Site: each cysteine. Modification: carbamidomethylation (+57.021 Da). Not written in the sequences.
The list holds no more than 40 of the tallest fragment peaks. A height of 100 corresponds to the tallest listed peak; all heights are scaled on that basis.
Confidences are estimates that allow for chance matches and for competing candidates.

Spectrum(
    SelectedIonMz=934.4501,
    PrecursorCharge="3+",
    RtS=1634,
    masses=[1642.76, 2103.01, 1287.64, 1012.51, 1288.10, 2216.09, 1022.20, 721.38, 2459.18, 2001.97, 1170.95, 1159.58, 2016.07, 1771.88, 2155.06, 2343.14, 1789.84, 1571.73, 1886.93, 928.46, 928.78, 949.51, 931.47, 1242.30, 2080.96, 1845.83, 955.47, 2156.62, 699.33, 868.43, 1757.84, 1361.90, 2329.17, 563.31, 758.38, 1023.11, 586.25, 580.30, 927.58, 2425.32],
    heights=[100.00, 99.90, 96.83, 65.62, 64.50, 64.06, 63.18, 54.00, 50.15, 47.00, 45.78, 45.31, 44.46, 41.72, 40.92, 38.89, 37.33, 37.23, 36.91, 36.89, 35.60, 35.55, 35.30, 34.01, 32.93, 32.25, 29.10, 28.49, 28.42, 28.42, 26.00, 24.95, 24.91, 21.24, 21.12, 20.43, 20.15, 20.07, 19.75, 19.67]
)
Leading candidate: NLDDQLTDEELREAFGSFGTITSSR, probability 99%
Modified residues: none
Calculated monoisotopic mass: 2800.3151 Da
Mass error: +4.8 ppm
Explained intensity: 54%
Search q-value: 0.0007
Precursor neutral mass: 2800.328 Da
Fragment ions: [(563.31, "y5+"), (580.30, "y11++"), (586.25, "b5+"), (699.33, "b6+"), (721.38, "y7+"), (758.38, "y14++"), (928.46, "prec-H2O+++"), (928.78, "prec-NH3+++"), (955.47, "y9+"), (1012.51, "y10+"), (1159.58, "y11+"), (1571.73, "b13+"), (1642.76, "b14+"), (1789.84, "b15+"), (1886.93, "y17+"), (2001.97, "y18+"), (2080.96, "b18+"), (2103.01, "y19+"), (2216.09, "y20+"), (2459.18, "y22+")]

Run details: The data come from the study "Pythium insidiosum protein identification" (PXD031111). This one is from Pythium sp. PV So7. Sample details: strain: Pi-S; material: cell-free culture filtrate; medium: Sabouraud dextrose broth; time: 7 days; treatment: 25 °C (ambient temperature). Peptides were generated by digestion with trypsin. Data were collected on Bruker Daltonics micrOTOF series.